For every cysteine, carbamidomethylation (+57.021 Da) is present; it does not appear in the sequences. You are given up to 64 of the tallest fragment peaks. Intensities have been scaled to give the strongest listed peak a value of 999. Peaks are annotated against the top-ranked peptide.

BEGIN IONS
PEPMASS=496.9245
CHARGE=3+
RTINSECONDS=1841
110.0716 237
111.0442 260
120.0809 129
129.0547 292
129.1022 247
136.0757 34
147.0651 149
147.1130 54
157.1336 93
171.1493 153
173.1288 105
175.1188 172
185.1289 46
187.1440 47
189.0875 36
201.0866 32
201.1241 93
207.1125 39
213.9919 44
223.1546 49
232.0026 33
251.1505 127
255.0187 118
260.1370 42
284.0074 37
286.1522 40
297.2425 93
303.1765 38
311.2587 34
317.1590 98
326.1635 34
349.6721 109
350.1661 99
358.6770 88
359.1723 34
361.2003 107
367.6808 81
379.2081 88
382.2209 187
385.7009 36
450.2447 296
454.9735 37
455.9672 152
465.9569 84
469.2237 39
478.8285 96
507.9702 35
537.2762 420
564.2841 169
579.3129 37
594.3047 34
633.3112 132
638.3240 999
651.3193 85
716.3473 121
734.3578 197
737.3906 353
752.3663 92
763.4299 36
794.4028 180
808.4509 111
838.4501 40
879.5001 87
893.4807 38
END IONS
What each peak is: 110.0716: H immonium, 120.0809: F immonium, 173.1288: int TV-CO, 175.1188: y1, 189.0875: int ST, 201.1241: int TV, 223.1546: a2, 251.1505: b2, 260.1370: y4-H2O++, 286.1522: y2-NH3, 303.1765: y2, 317.1590: b6-H2O++, 326.1635: b6++, 361.2003: b3-H2O, 367.6808: b7-H2O++, 379.2081: b3, 450.2447: b4, 537.2762: y4, 564.2841: b5, 633.3112: b6-H2O, 638.3240: y5, 651.3193: b6, 734.3578: b7-H2O, 737.3906: y6, 752.3663: b7
Possible peptides:
1. HLQANSTVTSFQR, probability 0.99
PTMs: none
Chemical formula: C63H101N21O21
Calculated monoisotopic mass: 1487.7481 Da
Error: +2.4 ppm
Intensity explained: 55%
Organism: Homo sapiens
Precursor neutral mass: 1487.752 Da

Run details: Organism: Homo sapiens. Protease for the digest: trypsin. For these spectra the fragmentation method was HCD.